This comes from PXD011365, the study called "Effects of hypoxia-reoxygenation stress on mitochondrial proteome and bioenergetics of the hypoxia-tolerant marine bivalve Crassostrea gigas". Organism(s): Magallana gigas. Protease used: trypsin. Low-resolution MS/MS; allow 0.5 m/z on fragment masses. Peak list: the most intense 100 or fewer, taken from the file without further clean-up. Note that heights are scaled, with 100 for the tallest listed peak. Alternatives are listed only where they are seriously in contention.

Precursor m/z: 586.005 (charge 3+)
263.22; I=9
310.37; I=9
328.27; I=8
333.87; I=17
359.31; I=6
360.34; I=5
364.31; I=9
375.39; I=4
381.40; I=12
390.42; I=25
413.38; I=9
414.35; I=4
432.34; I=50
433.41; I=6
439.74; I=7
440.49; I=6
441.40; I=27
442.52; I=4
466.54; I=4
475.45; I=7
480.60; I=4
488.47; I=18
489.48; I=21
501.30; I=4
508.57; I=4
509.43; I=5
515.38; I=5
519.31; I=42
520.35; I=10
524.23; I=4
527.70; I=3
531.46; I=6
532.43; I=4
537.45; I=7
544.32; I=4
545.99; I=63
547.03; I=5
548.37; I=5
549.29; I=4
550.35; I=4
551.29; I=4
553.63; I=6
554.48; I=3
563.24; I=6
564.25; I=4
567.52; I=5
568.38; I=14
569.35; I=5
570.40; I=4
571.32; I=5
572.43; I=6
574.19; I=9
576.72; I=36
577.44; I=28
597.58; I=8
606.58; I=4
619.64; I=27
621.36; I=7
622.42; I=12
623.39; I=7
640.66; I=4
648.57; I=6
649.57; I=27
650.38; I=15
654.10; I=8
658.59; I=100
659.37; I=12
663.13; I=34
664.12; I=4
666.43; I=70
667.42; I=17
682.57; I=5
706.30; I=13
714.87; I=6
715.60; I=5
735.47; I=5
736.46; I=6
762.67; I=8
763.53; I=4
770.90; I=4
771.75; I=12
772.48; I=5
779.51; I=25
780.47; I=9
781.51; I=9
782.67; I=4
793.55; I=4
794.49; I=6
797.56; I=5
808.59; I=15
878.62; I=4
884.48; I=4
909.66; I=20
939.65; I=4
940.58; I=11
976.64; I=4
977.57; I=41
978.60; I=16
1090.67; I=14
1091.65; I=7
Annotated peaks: [(375.39, "y(3)"), (432.34, "y(4)"), (519.31, "y(5)"), (779.51, "y(7)"), (390.42, "y(7)²⁺"), (488.47, "y(9)²⁺"), (658.59, "y(12)²⁺"), (771.75, "y(14)²⁺"), (328.27, "b(3)"), (441.40, "b(4)"), (781.51, "b(7)"), (977.57, "b(9)"), (489.48, "b(9)²⁺"), (619.64, "b(11)²⁺"), (663.13, "b(12)²⁺"), (501.30, "y(5)-H2O"), (762.67, "y(14)-H2O²⁺"), (310.37, "b(3)-H2O"), (413.38, "a(4)"), (333.87, "y(6)²⁺ or b(6)²⁺"), (545.99, "y(10)²⁺ or b(10)²⁺"), (666.43, "y(6) or b(6)"), (1090.67, "y(10) or b(10)"), (433.41, "y(4)+i"), (442.52, "b(4)+i"), (520.35, "y(5)+i"), (780.47, "y(7)+i"), (782.67, "b(7)+i"), (978.60, "b(9)+i")]
Best hit: ITILPQDPVIFSGSLR
Conf.: 95%
Next best: LTILPQDPVLFSGSLR (5%)
The I/L forms fit the peaks equally well.
Mods: none
Bonds covered: 8 of 15
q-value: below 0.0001
Neutral mass: 1754.993 Da